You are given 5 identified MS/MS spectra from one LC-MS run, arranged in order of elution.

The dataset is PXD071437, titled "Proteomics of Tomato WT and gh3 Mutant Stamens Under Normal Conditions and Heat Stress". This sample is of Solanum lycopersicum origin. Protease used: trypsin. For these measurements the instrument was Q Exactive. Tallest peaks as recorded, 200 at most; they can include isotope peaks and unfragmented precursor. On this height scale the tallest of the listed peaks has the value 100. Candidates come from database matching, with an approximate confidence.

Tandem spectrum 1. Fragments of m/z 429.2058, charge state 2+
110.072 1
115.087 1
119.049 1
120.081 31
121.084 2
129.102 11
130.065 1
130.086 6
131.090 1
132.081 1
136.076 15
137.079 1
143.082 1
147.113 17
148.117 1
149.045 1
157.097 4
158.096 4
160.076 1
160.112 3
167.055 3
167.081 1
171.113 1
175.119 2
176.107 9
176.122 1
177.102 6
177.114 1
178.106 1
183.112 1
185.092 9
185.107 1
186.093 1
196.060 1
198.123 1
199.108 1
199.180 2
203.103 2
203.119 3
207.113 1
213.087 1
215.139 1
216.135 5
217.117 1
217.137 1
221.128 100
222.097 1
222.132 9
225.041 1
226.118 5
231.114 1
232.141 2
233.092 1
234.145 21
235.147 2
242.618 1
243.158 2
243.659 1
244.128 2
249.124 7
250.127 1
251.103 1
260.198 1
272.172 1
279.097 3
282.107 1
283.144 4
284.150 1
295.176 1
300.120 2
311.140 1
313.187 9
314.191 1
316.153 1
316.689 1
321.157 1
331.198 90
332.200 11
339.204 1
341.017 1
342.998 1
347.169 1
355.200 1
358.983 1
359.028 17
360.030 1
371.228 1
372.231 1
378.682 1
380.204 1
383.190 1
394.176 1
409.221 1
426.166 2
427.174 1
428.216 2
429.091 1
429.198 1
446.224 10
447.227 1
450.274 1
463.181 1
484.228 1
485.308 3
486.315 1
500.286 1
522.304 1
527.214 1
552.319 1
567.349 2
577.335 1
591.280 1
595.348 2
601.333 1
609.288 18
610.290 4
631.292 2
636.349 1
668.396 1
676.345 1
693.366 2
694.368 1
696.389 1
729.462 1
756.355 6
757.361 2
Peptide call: TFYDPSK [99%]
Molecular formula: C40H56N8O13
Peak labels: 221.128 [a2] | 331.198 [y3] | 120.081 [imm. F] | 234.145 [y2] | 609.288 [y5] | 147.113 [y1] | 136.076 [imm. Y] | 129.102 [y1-H2O] | 332.200 [y3 iso1] | 446.224 [y4] | 313.187 [y3-H2O] | 222.132 [a2 iso1] | 185.092 [internal PS] | 249.124 [b2] | 130.086 [y1-NH3] | 756.355 [y6] | 216.135 [y2-H2O] | 610.290 [y5 iso1] | 157.097 [internal PS-CO] | 283.144 [internal FY-CO] | 279.097 [internal YD] | 428.216 [y4-H2O] | 426.166 [internal FYD] | 235.147 [y2 iso1] | 757.361 [y6 iso1] | 121.084 [imm. F iso1] | 300.120 [internal DPS] | 213.087 [internal DP] | 282.107 [internal DPS-H2O] | 314.191 [y3-H2O iso1] | 231.114 [b2-H2O] | 137.079 [imm. Y iso1] | 447.227 [y4 iso1] | 591.280 [y5-H2O] | 378.682 [y6++] | 251.103 [internal YD-CO] | 167.081 [internal PS-H2O] | 311.140 [internal FY] | 284.150 [internal FY-CO iso1] | 250.127 [b2 iso1] | 394.176 [b3-H2O] | 527.214 [b4] | 463.181 [internal YDPS] | 148.117 [y1 iso1] | 217.137 [y2-H2O iso1] | 427.174 [internal FYD iso1] | 131.090 [y1-NH3 iso1] | 217.117 [y2-NH3]

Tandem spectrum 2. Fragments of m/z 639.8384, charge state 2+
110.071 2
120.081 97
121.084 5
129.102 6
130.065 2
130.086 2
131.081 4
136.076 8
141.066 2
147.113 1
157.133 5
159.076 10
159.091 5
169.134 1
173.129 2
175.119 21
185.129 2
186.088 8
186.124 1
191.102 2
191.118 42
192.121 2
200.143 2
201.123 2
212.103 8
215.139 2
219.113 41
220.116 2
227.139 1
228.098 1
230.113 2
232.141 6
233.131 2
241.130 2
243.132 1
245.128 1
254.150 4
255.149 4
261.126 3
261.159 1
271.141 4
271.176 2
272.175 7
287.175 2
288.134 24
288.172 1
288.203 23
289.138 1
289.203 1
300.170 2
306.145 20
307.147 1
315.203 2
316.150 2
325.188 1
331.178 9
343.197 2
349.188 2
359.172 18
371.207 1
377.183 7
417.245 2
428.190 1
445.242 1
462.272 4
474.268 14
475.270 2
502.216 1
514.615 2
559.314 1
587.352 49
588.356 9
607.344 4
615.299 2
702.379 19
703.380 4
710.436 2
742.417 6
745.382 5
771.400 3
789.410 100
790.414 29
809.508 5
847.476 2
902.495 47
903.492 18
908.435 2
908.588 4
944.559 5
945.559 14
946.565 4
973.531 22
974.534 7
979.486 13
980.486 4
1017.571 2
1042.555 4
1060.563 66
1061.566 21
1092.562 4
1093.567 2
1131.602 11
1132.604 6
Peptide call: FASAISDLGEIR [99%]
Molecular formula: C56H91N15O19
From protein: D-3-phosphoglycerate dehydrogenase (LOC101246616, A0A3Q7FRB5)
Peak labels: 789.410 [y7] | 120.081 [imm. F] | 1060.563 [y10] | 587.352 [y5] | 902.495 [y8] | 191.118 [a2] | 219.113 [b2] | 790.414 [y7 iso1] | 288.134 [b3-H2O] | 288.203 [y2] | 973.531 [y9] | 175.119 [y1] | 1061.566 [y10 iso1] | 306.145 [b3] | 702.379 [y6] | 903.492 [y8 iso1] | 359.172 [b4-H2O] | 474.268 [y4] | 1131.602 [y11] | 159.076 [internal AS] | 588.356 [y5 iso1] | 212.103 [internal ASA-H2O] | 974.534 [y9 iso1] | 377.183 [b4] | 1132.604 [y11 iso1] | 157.133 [internal AI-CO] | 121.084 [imm. F iso1] | 703.380 [y6 iso1] | 1042.555 [y10-H2O] | 131.081 [internal AS-CO] | 771.400 [y7-H2O] | 271.176 [y2-NH3] | 230.113 [internal ASA] | 215.139 [internal EI-CO] | 201.123 [internal IS] | 220.116 [b2 iso1] | 192.121 [a2 iso1] | 417.245 [y3] | 173.129 [internal IS-CO] | 185.129 [internal AI] | 343.197 [internal ASAI] | 475.270 [y4 iso1] | 316.150 [internal ISD] | 349.188 [a4] | 141.066 [internal AS-H2O] | 289.138 [b3-H2O iso1] | 289.203 [y2 iso1] | 307.147 [b3 iso1] | 243.132 [internal EI]

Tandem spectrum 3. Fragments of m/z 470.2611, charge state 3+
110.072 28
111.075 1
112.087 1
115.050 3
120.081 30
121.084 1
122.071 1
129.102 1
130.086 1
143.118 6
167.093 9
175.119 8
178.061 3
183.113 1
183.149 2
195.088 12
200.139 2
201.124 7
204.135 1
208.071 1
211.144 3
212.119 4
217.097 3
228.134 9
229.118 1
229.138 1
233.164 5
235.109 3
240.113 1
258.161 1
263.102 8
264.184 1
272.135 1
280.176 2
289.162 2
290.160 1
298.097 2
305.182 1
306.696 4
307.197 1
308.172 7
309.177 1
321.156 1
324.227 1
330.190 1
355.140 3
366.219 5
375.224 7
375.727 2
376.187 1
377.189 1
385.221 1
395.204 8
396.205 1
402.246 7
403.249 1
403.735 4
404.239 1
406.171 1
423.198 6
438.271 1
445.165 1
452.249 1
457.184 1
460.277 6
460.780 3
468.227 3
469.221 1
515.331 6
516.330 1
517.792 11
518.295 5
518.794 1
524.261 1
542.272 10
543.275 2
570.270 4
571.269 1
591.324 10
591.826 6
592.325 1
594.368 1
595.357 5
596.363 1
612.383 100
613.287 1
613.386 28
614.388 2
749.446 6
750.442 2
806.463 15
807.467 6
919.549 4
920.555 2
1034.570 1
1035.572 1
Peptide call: GGLFDLGHPLLNR [99%]
Molecular formula: C64H101N19O17
From protein: Uncharacterized protein (LOC101260856, A0A3Q7EF07)
Peak labels: 612.383 [y5] | 120.081 [imm. F] | 110.072 [imm. H] | 613.386 [y5 iso1] | 806.463 [y7] | 195.088 [internal GH] | 517.792 [y9++] | 591.324 [y10++] | 228.134 [b3] | 167.093 [internal GH-CO] | 263.102 [internal FD] | 175.119 [y1] | 375.224 [y6++] | 308.172 [internal LGH] | 201.124 [internal DL-CO] | 402.246 [y3] | 749.446 [y6] | 460.277 [y8++] | 423.198 [internal DLGH] | 515.331 [y4] | 591.826 [y10++ iso1] | 807.467 [y7 iso1] | 595.357 [y5-NH3] | 518.295 [y9++ iso1] | 306.696 [y5++] | 403.735 [y7++] | 919.549 [y8] | 115.050 [b2] | 211.144 [internal PL] | 460.780 [y8++ iso1] | 235.109 [internal FD-CO] | 289.162 [y2] | 200.139 [a3] | 375.727 [y6++ iso1] | 614.388 [y5 iso2] | 920.555 [y8 iso1] | 183.149 [internal PL-CO] | 1034.570 [y9] | 272.135 [y2-NH3] | 1035.572 [y9 iso1] | 229.118 [internal DL] | 592.325 [y10++ iso2] | 376.187 [internal LFD] | 403.249 [y3 iso1] | 518.794 [y9++ iso2] | 121.084 [imm. F iso1] | 596.363 [y5-NH3 iso1] | 112.087 [imm. R-NH3] | 516.330 [y4 iso1] | 404.239 [y7++ iso1] | 385.221 [y3-NH3] | 229.138 [b3 iso1] | 438.271 [internal PLLN] | 111.075 [imm. H iso1] | 309.177 [internal LGH iso1] | 307.197 [y5++ iso1] | 324.227 [internal PLL]

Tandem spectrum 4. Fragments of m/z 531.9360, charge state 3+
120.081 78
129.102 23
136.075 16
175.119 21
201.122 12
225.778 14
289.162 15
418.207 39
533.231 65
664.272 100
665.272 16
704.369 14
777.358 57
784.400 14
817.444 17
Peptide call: AKDLFEILMDENR [99%]
Molecular formula: C69H112N18O23S
From protein: Activator of Hsp90 ATPase AHSA1-like N-terminal domain-containing protein (LOC101256232, A0A3Q7IJV9)
Peak labels: 664.272 [y5] | 120.081 [imm. F] | 777.358 [y6] | 418.207 [y3] | 175.119 [y1] | 817.444 [b7] | 665.272 [y5 iso1] | 289.162 [y2] | 704.369 [b6]

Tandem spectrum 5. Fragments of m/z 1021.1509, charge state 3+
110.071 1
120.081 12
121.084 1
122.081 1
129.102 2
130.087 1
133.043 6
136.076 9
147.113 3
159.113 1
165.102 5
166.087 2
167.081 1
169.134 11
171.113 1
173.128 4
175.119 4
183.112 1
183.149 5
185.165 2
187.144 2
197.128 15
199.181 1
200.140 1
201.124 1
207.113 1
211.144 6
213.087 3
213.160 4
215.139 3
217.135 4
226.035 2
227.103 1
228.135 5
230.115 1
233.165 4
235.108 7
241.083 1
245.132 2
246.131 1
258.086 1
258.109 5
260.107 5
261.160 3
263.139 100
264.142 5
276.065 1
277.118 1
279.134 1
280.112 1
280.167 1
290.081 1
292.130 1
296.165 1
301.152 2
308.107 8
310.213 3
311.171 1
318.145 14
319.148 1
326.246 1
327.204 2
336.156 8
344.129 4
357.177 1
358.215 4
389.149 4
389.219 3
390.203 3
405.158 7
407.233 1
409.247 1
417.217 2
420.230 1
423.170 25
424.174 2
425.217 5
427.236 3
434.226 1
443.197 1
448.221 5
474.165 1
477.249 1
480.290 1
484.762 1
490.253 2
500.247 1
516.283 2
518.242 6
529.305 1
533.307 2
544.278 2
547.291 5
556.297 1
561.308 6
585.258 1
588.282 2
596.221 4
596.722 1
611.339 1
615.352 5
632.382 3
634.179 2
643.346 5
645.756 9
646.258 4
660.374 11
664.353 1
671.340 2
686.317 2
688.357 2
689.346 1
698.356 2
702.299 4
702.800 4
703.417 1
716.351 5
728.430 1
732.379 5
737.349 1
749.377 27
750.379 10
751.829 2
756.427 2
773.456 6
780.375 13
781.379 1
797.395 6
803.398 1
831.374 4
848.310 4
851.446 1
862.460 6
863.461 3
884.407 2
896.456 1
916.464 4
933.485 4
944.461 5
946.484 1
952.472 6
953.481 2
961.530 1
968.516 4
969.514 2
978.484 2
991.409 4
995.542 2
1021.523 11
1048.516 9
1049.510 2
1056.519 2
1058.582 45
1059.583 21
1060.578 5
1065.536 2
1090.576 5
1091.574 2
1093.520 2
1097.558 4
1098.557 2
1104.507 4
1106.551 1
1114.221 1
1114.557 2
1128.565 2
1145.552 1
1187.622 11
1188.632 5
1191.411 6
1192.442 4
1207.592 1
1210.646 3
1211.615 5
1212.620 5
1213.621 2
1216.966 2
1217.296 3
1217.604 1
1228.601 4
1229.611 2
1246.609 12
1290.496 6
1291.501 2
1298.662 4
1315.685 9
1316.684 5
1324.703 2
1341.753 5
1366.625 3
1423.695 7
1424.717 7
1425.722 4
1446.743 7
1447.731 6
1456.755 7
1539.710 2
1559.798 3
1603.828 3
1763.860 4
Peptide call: TLC(+57.02)EDNDPMDVLVLMQEPVLPGC(+57.02)FLR [90%]
Molecular formula: C132H213N33O42S4
Peak labels: 1058.582 [y9] | 749.377 [y6] | 1059.583 [y9 iso1] | 197.128 [b2-H2O] | 120.081 [imm. F] | 1187.622 [y10] | 750.379 [y6 iso1] | 1315.685 [y11] | 133.043 [imm. C(cam)] | 1290.496 [b11] | 862.460 [y7] | 1060.578 [y9 iso2] | 1188.632 [y10 iso1] | 1316.684 [y11 iso1] | 848.310 [b7] | 389.149 [internal MQE] | 1298.662 [y11-NH3] | 175.119 [y1] | 344.129 [internal DPM] | 1559.798 [y13] | 215.139 [b2] | 310.213 [internal PVL] | 863.461 [y7 iso1] | 187.144 [a2] | 1291.501 [b11 iso1] | 961.530 [y8] | 443.197 [internal PMDV] | 326.246 [internal LVL] | 121.084 [imm. F iso1]